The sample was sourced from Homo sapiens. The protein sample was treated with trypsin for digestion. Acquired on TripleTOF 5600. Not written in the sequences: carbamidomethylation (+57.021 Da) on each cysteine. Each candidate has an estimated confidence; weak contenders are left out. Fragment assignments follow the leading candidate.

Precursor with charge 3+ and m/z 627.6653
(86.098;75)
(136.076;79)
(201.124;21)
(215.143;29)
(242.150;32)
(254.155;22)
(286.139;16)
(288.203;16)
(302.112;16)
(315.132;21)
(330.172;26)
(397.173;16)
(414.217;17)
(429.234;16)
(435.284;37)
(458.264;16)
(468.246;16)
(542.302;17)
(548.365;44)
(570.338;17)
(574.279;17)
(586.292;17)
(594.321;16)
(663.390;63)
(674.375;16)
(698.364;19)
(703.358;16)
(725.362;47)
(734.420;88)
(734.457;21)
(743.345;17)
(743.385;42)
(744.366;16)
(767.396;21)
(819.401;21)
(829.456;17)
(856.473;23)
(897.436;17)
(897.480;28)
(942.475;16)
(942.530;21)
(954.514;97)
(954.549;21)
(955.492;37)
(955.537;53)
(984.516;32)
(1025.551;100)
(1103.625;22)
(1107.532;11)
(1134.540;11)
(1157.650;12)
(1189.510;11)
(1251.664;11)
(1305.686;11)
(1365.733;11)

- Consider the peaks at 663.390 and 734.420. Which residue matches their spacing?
  Measured gap 71.030 versus residue mass 71.037: a match to alanine (A).

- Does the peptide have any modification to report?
  Negative.

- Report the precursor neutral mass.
  The value is 1879.974 Da, the product of (m/z − 1.00728) and 3.

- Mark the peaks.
  y2 = 288.203; y4 = 548.365; y5 = 663.390; y6 = 734.420; y7 = 897.480; y8 = 954.514; y9 = 1025.551; b2 = 242.150; b7 = 743.345; b10 = 984.516; b7-H2O = 725.362; internal SL = 201.124; internal EGV = 286.139; internal QEG = 315.132; internal VESL = 429.234; imm(L/I) = 86.098; imm(Y) = 136.076

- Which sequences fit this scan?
  IQEGVESLAGYADIFLR - very strong, 99%

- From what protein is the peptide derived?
  Propionyl-CoA carboxylase beta chain, mitochondrial (PCCB, P05166), residues 166 to 182.

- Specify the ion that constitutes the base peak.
  That's y9 at m/z 1025.551, in other words the last 9 residues (AGYADIFLR), charge 1+.

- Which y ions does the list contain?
  y2, y4, y5, y6, y7, y8 and y9.

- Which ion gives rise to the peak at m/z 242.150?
  m/z 242.150 corresponds to b2, i.e. the first 2 residues (IQ), charge 1+.